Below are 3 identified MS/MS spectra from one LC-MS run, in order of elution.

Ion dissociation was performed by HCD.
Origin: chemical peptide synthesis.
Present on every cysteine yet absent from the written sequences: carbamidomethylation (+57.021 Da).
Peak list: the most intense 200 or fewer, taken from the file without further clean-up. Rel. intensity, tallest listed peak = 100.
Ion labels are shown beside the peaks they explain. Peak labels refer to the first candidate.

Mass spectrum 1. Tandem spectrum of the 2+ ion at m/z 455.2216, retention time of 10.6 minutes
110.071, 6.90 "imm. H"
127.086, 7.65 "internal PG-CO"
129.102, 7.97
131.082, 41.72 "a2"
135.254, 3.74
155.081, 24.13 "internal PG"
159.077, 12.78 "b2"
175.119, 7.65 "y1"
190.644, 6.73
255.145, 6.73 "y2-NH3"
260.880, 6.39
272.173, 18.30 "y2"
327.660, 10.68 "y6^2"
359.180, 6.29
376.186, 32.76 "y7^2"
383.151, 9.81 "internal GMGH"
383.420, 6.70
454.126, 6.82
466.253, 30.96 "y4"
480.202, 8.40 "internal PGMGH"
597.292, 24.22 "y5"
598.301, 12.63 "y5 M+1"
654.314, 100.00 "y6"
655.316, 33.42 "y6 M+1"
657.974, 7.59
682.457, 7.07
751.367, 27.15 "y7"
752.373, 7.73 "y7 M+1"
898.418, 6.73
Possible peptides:
#1 SAPGMGHPR: 99%
PTMs: none | Elemental formula: C37H60N14O11S | Cleavages seen: 6 of 8

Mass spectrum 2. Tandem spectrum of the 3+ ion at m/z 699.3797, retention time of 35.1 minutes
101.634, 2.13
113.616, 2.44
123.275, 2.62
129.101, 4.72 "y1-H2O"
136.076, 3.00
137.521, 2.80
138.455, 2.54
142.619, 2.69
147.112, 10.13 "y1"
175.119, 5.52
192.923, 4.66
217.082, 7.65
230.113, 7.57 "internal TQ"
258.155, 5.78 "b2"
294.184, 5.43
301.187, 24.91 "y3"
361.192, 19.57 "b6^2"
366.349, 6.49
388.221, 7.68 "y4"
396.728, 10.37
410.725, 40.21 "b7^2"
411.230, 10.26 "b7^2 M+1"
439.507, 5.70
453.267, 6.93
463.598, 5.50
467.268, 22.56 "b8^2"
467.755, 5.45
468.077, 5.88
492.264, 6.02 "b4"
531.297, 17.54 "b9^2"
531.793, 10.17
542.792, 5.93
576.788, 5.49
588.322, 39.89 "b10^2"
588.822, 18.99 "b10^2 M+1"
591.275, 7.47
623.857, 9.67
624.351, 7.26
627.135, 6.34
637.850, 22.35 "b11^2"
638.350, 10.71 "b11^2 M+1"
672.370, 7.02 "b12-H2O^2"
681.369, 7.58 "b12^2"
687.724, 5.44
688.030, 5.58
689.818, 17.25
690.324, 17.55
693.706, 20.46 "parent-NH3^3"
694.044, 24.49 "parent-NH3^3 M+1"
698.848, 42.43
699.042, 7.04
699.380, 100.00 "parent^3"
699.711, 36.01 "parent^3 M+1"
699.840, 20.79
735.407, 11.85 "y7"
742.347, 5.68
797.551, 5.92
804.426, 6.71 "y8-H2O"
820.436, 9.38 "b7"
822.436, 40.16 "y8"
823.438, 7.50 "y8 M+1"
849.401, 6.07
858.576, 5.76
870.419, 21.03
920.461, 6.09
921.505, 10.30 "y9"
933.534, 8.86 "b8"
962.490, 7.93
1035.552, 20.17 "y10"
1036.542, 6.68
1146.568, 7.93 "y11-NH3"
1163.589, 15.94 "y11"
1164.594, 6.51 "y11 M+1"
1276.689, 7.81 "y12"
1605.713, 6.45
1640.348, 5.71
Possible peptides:
#1 TRPHTQVLQNVSFSLSPGK: 99%
PTMs: none | Elemental formula: C92H150N28O28 | Cleavages seen: 12 of 18

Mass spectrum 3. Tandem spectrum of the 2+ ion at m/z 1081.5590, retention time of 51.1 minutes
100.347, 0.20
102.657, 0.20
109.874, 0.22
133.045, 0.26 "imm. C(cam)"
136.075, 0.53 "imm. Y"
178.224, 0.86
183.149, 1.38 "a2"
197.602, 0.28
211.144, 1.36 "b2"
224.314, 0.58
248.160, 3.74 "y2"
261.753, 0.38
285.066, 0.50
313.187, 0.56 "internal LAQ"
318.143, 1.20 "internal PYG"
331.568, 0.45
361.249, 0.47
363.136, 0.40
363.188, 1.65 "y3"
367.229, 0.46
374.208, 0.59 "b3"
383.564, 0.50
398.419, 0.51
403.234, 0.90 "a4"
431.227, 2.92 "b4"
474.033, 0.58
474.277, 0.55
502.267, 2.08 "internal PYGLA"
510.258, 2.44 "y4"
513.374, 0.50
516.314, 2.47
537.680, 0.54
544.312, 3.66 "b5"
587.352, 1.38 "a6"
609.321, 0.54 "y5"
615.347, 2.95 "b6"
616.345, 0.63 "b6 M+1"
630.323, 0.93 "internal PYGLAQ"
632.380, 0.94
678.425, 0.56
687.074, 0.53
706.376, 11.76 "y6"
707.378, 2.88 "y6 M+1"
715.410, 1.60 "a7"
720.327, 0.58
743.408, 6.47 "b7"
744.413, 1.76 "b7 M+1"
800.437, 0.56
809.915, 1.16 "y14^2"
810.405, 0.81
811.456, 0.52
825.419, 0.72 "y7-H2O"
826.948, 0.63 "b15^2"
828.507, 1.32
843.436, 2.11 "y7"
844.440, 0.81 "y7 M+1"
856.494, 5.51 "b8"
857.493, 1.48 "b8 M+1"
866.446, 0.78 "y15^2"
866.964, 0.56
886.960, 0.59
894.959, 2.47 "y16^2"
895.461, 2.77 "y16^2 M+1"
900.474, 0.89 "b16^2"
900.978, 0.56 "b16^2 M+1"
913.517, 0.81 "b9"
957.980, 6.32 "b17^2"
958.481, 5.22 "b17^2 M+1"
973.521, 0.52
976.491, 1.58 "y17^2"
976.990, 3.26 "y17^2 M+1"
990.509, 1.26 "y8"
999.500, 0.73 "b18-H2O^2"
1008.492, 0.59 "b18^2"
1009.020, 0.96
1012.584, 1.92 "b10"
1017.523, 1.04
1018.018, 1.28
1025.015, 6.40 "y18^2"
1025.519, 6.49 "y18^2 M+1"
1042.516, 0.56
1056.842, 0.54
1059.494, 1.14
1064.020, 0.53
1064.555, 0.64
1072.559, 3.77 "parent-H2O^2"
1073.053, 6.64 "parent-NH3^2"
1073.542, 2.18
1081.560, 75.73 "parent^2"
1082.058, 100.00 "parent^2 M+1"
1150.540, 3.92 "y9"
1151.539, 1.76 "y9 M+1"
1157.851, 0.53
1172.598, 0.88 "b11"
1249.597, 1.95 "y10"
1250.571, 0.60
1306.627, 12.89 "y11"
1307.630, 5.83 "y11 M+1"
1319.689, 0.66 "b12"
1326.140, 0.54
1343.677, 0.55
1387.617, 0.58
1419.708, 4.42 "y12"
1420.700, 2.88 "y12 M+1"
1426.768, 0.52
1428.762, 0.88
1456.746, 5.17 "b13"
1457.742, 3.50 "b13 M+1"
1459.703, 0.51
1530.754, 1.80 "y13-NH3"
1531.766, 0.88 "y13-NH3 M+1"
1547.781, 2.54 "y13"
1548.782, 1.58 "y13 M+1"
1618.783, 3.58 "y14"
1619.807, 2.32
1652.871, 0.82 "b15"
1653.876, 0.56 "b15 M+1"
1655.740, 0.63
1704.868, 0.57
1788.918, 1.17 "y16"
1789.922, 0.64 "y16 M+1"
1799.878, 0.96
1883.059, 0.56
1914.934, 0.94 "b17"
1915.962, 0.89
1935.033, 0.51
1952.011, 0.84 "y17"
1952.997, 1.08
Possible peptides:
#1 LPYGLAQIGVCFHPVFDTK: 99%
PTMs: only the fixed ones | Elemental formula: C102H152N24O26S | Cleavages seen: 18 of 18